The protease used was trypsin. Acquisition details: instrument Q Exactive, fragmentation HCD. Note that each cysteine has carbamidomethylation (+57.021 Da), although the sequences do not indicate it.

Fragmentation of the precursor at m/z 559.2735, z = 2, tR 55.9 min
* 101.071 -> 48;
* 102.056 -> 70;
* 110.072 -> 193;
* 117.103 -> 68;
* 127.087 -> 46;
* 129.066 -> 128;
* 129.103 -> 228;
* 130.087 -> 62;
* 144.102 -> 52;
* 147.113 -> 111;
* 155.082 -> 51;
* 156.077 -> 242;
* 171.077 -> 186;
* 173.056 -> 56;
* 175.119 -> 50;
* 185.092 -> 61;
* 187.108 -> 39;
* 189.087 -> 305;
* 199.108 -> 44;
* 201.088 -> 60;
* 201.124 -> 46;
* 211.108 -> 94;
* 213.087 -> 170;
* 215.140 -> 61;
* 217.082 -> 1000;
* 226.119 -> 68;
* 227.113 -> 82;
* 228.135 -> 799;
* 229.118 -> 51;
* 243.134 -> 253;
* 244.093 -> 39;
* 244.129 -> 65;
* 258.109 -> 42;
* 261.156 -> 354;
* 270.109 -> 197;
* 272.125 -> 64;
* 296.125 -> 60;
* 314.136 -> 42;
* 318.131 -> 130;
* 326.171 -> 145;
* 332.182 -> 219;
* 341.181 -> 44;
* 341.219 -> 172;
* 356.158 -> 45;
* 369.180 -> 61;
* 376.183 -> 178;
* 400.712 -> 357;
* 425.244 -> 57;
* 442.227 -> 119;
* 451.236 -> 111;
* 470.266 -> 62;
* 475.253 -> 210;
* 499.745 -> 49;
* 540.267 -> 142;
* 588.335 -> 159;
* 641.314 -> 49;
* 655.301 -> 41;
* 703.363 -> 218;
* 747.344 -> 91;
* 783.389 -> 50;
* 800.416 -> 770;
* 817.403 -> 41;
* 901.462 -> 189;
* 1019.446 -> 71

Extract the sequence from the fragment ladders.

A neutral mass of 1116.532 Da follows from the precursor at m/z 559.2735 with charge 2+.

The y ions, taken from the C-terminus, build up from water plus a proton (19.018):
y1 147.113: +128.095 = K
y2 261.156: +114.043 = N
y3 376.183: +115.027 = D
y4 475.253: +99.070 = V
y5 588.335: +113.082 = L/I
y6 703.363: +115.028 = D
y7 800.416: +97.053 = P
y8 901.462: +101.046 = T
Taking the last y ion from MH+ leaves 216.08 = tentatively D + T, or E + S, order unknown

Beginning at a proton (1.007), read the b ions from the N-terminus:
b2 217.082: +216.075 = tentatively D + T, or E + S, order unknown
b3 318.131: +101.049 = T

Partial sequence: <216.075>TPDLVDNK. Mass does not tell L from I, so L stands for either.

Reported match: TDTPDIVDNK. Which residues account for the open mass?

216.075 Da is TD, whose residues add up to 216.075.
Whole peptide: calculated 1116.530 Da, measured 1116.532.

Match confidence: 99%
Identified fragments: 217.082: b2; 800.416: y7; 400.712: y7(2+); 261.156: y2; 189.087: a2; 129.103: y1-H2O; 703.363: y6; 475.253: y4; 901.462: y8; 376.183: y3; 213.087: PD internal; 588.335: y5; 326.171: PDI internal; 540.267: PDIVD internal; 318.131: b3; 442.227: y8-H2O(2+); 147.113: y1; 451.236: y8(2+); 244.129: y2-NH3; 130.087: y1-NH3; 185.092: PD-CO internal; 296.125: DTP-H2O internal; 229.118: DI internal; 783.389: y7-NH3; 499.745: y9-H2O(2+); 201.124: DI-CO internal; 199.108: TP internal; 314.136: DTP internal